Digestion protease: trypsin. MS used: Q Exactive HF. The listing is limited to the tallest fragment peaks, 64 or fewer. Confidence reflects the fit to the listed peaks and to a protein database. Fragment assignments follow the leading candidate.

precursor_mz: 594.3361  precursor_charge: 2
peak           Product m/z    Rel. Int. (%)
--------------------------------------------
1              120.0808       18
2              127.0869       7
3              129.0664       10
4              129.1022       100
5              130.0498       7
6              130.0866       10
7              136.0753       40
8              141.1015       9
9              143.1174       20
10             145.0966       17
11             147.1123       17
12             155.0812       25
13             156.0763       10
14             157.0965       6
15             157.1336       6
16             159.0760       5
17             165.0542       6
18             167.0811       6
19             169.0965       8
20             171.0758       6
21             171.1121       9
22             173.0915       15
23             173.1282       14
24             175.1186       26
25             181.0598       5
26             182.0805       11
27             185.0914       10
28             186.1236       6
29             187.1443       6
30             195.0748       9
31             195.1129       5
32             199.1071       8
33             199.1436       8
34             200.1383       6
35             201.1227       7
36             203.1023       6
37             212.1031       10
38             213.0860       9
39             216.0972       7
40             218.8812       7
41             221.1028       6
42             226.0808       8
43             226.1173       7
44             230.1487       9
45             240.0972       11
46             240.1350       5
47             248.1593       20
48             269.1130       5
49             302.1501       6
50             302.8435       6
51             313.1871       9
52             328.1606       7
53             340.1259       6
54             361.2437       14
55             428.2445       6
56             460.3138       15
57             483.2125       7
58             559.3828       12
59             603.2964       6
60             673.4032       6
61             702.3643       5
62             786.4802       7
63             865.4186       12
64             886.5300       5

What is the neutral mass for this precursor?
It comes to 1186.658 Da, via (m/z − 1.00728) × 2.

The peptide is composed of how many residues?
A total of 12 residues.

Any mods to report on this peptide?
No modifications to list.

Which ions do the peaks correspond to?
y1-H2O 129.1022; y1-NH3 130.0866; a2 145.0966; y1 147.1123; b2-H2O 155.0812; b2 173.0915; y2-H2O 230.1487; y2 248.1593; int. GGVV 313.1871; int. NGGV 328.1606; y3 361.2437; y4 460.3138; y5 559.3828; y9 886.5300

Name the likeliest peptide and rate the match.
ATENGGVVVITK
Reliability: 99%
Also possible: none

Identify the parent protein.
Ribosomal eL28/Mak16 domain-containing protein (Aud_004884, A0A8E0QSB6, Aspergillus udagawae), residues 63 to 74 (shared; other genes: 3).

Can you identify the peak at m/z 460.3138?
It is y4 at m/z 460.3138: the last 4 residues (VITK), charge 1+.

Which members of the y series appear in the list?
y1, y2, y3, y4, y5 and y9.

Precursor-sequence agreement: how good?
Taking 594.3352 as the calculated m/z, the error equals +1.6 ppm.